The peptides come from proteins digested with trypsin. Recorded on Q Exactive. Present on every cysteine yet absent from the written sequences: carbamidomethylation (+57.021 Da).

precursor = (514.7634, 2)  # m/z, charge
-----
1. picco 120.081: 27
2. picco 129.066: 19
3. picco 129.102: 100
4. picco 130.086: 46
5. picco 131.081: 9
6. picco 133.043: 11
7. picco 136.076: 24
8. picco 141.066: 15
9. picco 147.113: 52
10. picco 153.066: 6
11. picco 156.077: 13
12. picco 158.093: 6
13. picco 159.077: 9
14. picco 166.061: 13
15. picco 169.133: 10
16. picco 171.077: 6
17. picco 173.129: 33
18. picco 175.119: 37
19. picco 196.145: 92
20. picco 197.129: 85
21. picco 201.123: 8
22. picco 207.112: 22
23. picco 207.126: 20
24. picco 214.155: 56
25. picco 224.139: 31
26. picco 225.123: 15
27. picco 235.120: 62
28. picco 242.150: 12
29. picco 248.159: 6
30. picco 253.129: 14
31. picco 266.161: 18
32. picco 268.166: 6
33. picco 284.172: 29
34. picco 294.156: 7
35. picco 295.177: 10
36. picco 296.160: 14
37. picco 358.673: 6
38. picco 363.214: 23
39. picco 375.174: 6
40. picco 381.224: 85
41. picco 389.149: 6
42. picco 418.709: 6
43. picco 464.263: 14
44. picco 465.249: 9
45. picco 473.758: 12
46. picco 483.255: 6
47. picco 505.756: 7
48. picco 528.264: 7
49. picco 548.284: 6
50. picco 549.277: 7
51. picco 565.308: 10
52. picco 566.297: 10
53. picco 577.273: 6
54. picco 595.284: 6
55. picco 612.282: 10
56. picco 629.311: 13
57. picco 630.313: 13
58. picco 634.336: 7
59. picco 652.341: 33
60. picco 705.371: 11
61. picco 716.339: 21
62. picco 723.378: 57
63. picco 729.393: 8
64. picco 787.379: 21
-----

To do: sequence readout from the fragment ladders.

The precursor has m/z 514.7634 and charge 2+, which gives a neutral mass of 1027.512 Da.

y series, reading in from the C-terminus, initial value water plus a proton (19.018):
y1 147.113: +128.095 = K
y2 284.172: +137.059 = H
y3 381.224: +97.052 = P
y4 528.264: +147.040 = M(+15.99)
y5 629.311: +101.047 = T
y6 716.339: +87.028 = S
y7 787.379: +71.040 = A
Last y ion to MH+: 241.14 = a gap that could be L/I + Q

These singly charged ions give only part of the sequence: <241.14>ASTM(ox)PHK.

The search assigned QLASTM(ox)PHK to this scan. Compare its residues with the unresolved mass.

241.14 = QL (calculated 241.143)
Whole peptide: calculated 1027.512 Da, measured 1027.512.

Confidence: 99%
Fragment assignments: 147.113 (y1+); 284.172 (y2+); 381.224 (y3+); 528.264 (y4+); 629.311 (y5+); 716.339 (y6+); 358.673 (y6++); 787.379 (y7+); 242.150 (b2+); 129.102 (y1-H2O+); 130.086 (y1-NH3+); 266.161 (y2-H2O+); 363.214 (y3-H2O+); 464.263 (y4-CH4SO+); 565.308 (y5-CH4SO+); 612.282 (y5-NH3+); 652.341 (y6-CH4SO+); 723.378 (y7-CH4SO+); 224.139 (b2-H2O+); 225.123 (b2-NH3+); 295.177 (b3-H2O+); 296.160 (b3-NH3+); 483.255 (b5-H2O+); 214.155 (a2+); 505.756 (parent-H2O++)